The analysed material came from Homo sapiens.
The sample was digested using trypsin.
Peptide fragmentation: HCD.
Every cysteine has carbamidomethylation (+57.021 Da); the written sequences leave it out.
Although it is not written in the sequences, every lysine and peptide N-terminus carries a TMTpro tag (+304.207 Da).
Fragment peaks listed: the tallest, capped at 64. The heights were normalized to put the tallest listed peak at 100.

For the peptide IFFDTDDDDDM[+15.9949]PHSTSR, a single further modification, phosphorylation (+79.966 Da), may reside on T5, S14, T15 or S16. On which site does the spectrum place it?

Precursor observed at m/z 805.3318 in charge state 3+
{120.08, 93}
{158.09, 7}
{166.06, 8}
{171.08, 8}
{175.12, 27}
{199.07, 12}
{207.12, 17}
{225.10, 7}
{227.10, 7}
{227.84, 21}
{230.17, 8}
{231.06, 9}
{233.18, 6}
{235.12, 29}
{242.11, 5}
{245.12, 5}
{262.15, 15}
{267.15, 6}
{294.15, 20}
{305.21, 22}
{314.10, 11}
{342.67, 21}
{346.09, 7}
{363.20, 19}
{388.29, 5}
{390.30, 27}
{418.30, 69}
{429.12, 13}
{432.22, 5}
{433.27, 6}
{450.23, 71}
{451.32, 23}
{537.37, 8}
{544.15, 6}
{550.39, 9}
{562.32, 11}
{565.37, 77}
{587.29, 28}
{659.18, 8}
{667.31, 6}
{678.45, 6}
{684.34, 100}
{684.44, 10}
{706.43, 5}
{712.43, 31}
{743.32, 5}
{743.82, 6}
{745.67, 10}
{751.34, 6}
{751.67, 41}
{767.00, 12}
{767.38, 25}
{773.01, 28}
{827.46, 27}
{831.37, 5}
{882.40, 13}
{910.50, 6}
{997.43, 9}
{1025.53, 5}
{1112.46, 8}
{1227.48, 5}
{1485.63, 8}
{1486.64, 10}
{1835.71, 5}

Checked against y4 at 450.23, y5 at 587.29 and y6 at 684.34: T5 fits, no fit for S14. Judged by y4 at 450.23, y5 at 587.29 and y6 at 684.34, the fit is to T5 and not to T15. The signal assigned to y4 at 450.23, y5 at 587.29 and y6 at 684.34 is compatible with T5 and not with S16. The answer is T5, corresponding to IFFDT[+79.9663]DDDDDM[+15.9949]PHSTSR.

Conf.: near certain
Interpreted peaks: {"120.08": "immonium F", "158.09": "y1-NH3", "175.12": "y1", "207.12": "int(PH-CO)", "225.10": "int(HS)", "231.06": "int(DD)", "235.12": "int(PH)", "245.12": "y2-NH3", "262.15": "y2", "294.15": "y5++", "305.21": "tag ion", "342.67": "y6++", "346.09": "int(DDD)", "363.20": "y3", "390.30": "a1", "418.30": "b1", "432.22": "y4-H2O", "450.23": "y4", "537.37": "a2", "565.37": "b2", "587.29": "y5", "667.31": "y6-NH3", "684.34": "y6", "684.44": "a3", "712.43": "b3", "767.38": "y7-CH4SO", "827.46": "b4", "831.37": "y7", "882.40": "y8-CH4SO", "910.50": "b5-H3PO4", "997.43": "y9-CH4SO", "1025.53": "b6-H3PO4", "1112.46": "y10-CH4SO", "1227.48": "y11-CH4SO", "1485.63": "b10-H3PO4", "1486.64": "b10-H3PO4 isotope"}